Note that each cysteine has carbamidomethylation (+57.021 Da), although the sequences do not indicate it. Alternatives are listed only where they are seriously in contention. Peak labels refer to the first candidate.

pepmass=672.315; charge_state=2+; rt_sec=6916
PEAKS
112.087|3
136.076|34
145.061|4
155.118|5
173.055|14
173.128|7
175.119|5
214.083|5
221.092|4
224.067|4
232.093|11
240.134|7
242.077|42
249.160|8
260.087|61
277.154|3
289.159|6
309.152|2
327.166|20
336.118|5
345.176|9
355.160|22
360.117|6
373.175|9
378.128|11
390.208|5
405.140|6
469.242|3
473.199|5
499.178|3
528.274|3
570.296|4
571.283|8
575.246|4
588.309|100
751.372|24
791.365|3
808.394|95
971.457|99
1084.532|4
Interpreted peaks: y1+ +R (175.119), y3+ +GG (289.159), y4+ +T (390.208), y6+ +PT (588.309), y7+ +Y (751.372), y8+ +G (808.394), y9+ +Y (971.457), y10+ +I (1084.532), b2+ +DG (173.055), b3+ +S (260.087), b4+ +I (373.175), y6-H2O+ (570.296), y6-NH3+ (571.283), y8-NH3+ (791.365), b3-H2O+ (242.077), b4-H2O+ (355.160), b6-H2O+ (575.246), a2+ (145.061), a3+ (232.093), a4+ (345.176), internal YG (221.092), internal IY-CO (249.160), internal IY (277.154), immonium R-NH3 (112.087), immonium Y (136.076)
Sequence: DGSIYGYPTTGGR
Posterior probability: 0.99
Mods: none; Formula: C58H86N16O21; Calculated monoisotopic mass: 1342.6153 Da; Matched intensity: 86%; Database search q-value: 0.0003; From protein: Formamidase (amiF, O25836); Protein positions: 319-331; Protein's organism: Helicobacter pylori; Order not fixed by the main ion series: D1-G2, P8-T9

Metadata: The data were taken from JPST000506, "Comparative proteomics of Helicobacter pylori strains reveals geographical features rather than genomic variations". Experimental condition: organism: Helicobacter pylori. enzyme=trypsin.